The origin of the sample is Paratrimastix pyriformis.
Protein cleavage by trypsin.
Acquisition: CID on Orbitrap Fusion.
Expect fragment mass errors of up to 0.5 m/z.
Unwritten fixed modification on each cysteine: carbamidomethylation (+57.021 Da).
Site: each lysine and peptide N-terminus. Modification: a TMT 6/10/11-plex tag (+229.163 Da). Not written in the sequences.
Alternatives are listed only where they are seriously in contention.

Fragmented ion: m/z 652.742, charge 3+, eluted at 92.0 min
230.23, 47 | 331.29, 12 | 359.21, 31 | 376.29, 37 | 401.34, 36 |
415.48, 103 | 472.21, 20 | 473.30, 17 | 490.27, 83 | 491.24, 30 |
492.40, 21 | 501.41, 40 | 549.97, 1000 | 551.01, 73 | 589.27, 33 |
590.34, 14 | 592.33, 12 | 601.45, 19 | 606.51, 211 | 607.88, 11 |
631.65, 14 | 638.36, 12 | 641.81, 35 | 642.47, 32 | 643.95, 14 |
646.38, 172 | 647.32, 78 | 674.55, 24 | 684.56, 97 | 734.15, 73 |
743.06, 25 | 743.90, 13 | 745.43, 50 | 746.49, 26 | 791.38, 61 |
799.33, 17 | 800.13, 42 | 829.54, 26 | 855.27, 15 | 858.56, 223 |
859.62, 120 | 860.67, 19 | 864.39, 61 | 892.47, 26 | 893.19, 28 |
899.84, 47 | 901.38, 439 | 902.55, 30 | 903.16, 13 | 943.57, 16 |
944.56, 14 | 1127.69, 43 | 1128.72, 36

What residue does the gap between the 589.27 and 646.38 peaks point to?
Peak-to-peak difference 57.11; matches glycine (G), residue mass 57.02.

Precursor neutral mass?
(m/z − 1.00728) × 3 = 1955.204 Da.

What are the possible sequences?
{"ELKPGDLVGVNK": 0.99}

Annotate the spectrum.
- 376.29: y1+
- 415.48: b3++
- 490.27: y2+
- 491.24: y2+ isotope
- 549.97: b6++
- 589.27: y3+
- 590.34: y3+ isotope
- 606.51: b7++
- 646.38: y4+
- 647.32: y4+ isotope
- 684.56: b9++
- 743.06: y10++
- 745.43: y5+
- 746.49: y5+ isotope
- 829.54: b3+
- 858.56: y6+
- 859.62: y6+ isotope
- 1127.69: y9+
- 1128.72: y9+ isotope

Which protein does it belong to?
26S proteasome regulatory subunit 6A (PAPYR_2839, A0ABQ8USB8), residues 126 to 137.

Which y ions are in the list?
y1, y2, y3, y4, y5, y6, y9 and y10.